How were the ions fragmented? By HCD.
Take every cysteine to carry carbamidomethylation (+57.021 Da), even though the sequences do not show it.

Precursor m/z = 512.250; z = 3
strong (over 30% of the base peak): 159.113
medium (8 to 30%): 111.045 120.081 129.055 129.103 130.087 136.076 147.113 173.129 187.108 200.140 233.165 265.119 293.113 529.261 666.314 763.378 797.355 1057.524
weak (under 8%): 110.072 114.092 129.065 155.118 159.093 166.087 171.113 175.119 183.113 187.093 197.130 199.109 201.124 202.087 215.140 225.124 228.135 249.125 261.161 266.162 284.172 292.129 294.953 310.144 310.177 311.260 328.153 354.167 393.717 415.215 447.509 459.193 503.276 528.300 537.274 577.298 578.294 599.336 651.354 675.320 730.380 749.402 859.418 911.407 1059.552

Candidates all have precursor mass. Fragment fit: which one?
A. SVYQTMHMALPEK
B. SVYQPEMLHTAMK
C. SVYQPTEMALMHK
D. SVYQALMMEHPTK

Which one? C, SVYQPTEMALMHK.

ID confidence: firm, 99%
Assigned peaks: 147.113 = y1; 284.172 = y2; 415.215 = y3; 528.300 = y4; 599.336 = y5; 730.380 = y6; 859.418 = y7; 1057.524 = y9; 529.261 = y9++; 187.108 = b2; 129.103 = y1-H2O; 130.087 = y1-NH3; 266.162 = y2-H2O; 666.314 = y11-NH3++; 159.113 = a2; 171.113 = PT-CO internal; 199.109 = PT internal; 292.129 = YQ internal; 310.144 = PTE-H2O internal; 328.153 = PTE internal; 459.193 = PTEM internal; 110.072 = immonium H; 136.076 = immonium Y